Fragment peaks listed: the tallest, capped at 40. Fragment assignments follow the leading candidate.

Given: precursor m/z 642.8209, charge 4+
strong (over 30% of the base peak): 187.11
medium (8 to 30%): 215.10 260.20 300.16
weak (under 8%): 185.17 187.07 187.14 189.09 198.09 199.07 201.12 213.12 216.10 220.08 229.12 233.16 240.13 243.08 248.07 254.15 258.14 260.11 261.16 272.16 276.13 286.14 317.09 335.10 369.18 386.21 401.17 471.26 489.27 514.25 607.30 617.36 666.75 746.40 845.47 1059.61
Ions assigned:
187.11: a2
215.10: b2
260.20: y2
300.16: int ADL
201.12: int DL-CO
401.17: b4
514.25: b5
276.13: int FQ
220.08: int C(cam)S-CO
248.07: int C(cam)S
1059.61: y9
286.14: b3
489.27: y4
845.47: y7
258.14: a3
233.16: int LF-CO
260.11: int VC(cam)
746.40: y6
187.07: int AD
229.12: int DL
198.09: int QS-H2O
617.36: y5
216.10: int QS
317.09: int C(cam)SS-H2O
261.16: int LF
471.26: y4-H2O
335.10: int C(cam)SS
Candidate: DVADLFQSAVC(cam)SSETLVEKNDLK
Probability: 90%
Calculated monoisotopic mass: 2567.2425 Da | Bonds covered: 10 of 22 | Observed mass: 2567.254 Da

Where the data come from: The sample was digested using trypsin. Instrument: Q Exactive, HCD.